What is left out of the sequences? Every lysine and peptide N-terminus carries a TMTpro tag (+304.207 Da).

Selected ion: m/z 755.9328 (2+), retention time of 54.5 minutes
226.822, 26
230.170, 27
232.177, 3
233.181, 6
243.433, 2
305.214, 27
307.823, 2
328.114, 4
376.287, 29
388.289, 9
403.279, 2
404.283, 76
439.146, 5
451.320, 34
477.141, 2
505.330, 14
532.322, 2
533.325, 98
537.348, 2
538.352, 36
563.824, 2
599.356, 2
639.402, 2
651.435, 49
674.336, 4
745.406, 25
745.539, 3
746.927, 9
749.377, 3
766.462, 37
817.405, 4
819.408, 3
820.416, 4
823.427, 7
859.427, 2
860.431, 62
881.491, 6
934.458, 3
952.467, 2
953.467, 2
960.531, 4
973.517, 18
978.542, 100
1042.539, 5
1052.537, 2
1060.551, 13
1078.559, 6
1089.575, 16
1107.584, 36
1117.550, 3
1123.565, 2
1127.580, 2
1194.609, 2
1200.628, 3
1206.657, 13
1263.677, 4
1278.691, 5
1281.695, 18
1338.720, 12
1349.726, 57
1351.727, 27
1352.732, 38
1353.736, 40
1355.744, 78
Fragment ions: y1 = 451.320, y2 = 538.352, y3 = 651.435, y4 = 766.462, y5 = 881.491, y6 = 978.542, y7 = 1107.584, b1 = 404.283, b2 = 533.325, b4 = 745.406, b5 = 860.431, b6 = 973.517, b7 = 1060.551, y6-H2O = 960.531, y7-H2O = 1089.575, b7-H2O = 1042.539, a1 = 376.287, a2 = 505.330, precursor-H2O++ = 746.927, internal-PDD = 328.114, whole tag = 305.214
Proposed peptide: VEPDDLSK (near certain)
Mods: only the fixed ones
Precursor error: -1.7 ppm
Matched intensity: 61%
Bond coverage: 7 of 7
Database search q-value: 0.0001
Protein's organism: Bdellovibrio bacteriovorus
Stretches of unproven order: none

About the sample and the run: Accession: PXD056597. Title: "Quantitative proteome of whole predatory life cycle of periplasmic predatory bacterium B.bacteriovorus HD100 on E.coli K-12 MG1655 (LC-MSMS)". Sample source (organism): Bdellovibrio bacteriovorus HD100. Recorded for this sample: strain: HD100 and K-12 MG1655; material: cell pellet; genotype: wild type; medium: Ca/HEPES buffer. The digestion used trypsin. Instrument | Orbitrap Fusion Lumos.